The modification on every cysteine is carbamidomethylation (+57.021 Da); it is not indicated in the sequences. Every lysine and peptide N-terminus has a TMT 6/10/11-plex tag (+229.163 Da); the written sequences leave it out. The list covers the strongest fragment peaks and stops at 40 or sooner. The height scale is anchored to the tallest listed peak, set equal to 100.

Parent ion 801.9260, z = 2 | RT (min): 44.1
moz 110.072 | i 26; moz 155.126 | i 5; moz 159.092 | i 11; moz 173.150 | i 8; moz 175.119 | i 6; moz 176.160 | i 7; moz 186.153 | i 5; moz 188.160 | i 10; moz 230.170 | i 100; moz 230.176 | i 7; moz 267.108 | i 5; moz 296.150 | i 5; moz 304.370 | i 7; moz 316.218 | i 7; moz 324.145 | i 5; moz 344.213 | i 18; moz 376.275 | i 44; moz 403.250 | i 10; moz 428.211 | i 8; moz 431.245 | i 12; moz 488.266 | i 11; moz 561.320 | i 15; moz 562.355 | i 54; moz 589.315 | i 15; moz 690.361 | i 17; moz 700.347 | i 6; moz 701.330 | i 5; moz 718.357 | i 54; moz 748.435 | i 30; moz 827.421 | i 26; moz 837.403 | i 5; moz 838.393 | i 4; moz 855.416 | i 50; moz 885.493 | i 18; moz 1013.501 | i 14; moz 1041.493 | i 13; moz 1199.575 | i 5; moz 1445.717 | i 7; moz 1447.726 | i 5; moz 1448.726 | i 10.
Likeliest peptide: NSGTEHWWK
Chance of being right: 99%
Modifications: only the fixed ones
Elemental formula: C68[13C]8H109N17[15N]2O19
Theoretical neutral mass: 1601.8356 Da
Backbone bonds with an ion: 8 of 8
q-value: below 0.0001
Protein match: Importin-9 (IPO9, Q96P70)
Protein positions: 437-445
Organism: Homo sapiens
Stretches of unproven order: none
Peak identities:
mz,ion
376.275,y1
562.355,y2
748.435,y3
885.493,y4
344.213,b1
431.245,b2
488.266,b3
589.315,b4
718.357,b5
855.416,b6
428.211,b6^2+
1041.493,b7
700.347,b5-18
701.330,b5-17
837.403,b6-18
838.393,b6-17
316.218,a1
403.250,a2
561.320,a4
690.361,a5
827.421,a6
1013.501,a7
267.108,int EH
296.150,int HW-28
324.145,int HW
110.072,imm. H
159.092,imm. W
230.170,whole tag

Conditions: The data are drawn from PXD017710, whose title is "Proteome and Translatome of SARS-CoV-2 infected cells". Organism of origin: Homo sapiens. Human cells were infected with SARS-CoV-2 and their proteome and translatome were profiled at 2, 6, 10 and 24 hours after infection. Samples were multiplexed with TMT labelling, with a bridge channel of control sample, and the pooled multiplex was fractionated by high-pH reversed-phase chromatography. Sample details: run type: fraction series; material: cells; fraction: 7. Proteolysis was carried out with trypsin. Measured on Q Exactive HF (HCD).